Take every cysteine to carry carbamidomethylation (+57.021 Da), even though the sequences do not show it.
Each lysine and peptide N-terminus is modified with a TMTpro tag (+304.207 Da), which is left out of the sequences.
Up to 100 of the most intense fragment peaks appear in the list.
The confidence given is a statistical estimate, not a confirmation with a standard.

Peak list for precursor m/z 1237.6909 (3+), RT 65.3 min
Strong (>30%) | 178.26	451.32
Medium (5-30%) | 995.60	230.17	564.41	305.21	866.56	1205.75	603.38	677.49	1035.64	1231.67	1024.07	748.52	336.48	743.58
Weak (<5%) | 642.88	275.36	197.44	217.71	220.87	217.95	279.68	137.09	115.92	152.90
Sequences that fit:
1. EKEPIVGSTDYGKDEDSAEALLK (confidence 90%)
Mods: only the fixed ones | Molecular formula: C139[13C]28H272N30[15N]8O54 | Taxon: Mus musculus | Residues the ladder does not order: E1-K2, P4-I5, V6-D10, Y11-D16, S17-E19
Peaks accounted for:
y1: 451.32
y2: 564.41
y3: 677.49
y4: 748.52
y7: 1035.64
y13^2+: 1024.07
b2: 866.56
b3: 995.60
b5: 1205.75
b5^2+: 603.38
parent-H2O^3+: 1231.67
tag ion: 305.21

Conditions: The sample comes from Mus musculus. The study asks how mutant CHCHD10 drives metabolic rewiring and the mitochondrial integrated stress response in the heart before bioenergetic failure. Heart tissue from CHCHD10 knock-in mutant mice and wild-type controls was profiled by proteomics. Sample details: material: heart. Proteolysis: trypsin. Peptides were fragmented with HCD and the spectra were recorded on Orbitrap Fusion Lumos.